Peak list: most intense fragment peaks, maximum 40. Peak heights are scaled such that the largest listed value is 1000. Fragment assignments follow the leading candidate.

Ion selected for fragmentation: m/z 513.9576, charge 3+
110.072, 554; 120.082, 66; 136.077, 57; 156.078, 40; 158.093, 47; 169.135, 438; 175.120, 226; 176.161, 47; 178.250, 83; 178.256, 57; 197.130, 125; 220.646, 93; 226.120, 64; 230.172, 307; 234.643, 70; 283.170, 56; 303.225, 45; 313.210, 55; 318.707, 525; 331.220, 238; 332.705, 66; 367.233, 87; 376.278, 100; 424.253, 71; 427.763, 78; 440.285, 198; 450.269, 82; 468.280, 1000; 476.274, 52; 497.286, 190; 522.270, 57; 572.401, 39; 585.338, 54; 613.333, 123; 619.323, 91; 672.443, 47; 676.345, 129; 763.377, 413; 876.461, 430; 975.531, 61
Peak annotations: 110.072 = immonium H; 120.082 = immonium F; 158.093 = y1-NH3; 169.135 = internal PV-CO; 175.120 = y1; 197.130 = internal PV; 226.120 = y3(2+); 230.172 = intact tag; 234.643 = b2(2+); 283.170 = b3(2+); 303.225 = a1; 331.220 = b1; 332.705 = b4(2+); 440.285 = a2; 450.269 = b2-H2O; 468.280 = b2; 522.270 = y4; 619.323 = y5; 676.345 = y6; 763.377 = y7; 876.461 = y8; 975.531 = y9
Proposed sequence: [+229.1629]-THPVLSGPAFER
Posterior probability: 0.99
Mods: a TMT 6/10/11-plex tag on the N-terminus; Precursor mass error: +6.6 ppm; Backbone bonds with an ion: 10 of 11; Peptide ends: one end was not made by the enzyme

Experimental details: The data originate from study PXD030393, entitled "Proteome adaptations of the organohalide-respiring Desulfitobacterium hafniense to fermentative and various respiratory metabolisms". The analysed material came from Desulfitobacterium hafniense DCB-2. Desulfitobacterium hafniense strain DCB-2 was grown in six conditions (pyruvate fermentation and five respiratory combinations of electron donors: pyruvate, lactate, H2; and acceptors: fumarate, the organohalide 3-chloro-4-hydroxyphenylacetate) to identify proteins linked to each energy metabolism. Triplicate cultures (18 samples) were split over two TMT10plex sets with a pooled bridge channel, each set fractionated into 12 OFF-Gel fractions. Experimental condition: strain: DCB-2; material: cells; extract: OFF-Gel peptide fraction; fraction: 09. The proteins underwent trypsin digestion. Note that the data were acquired on Orbitrap Fusion Lumos with HCD fragmentation.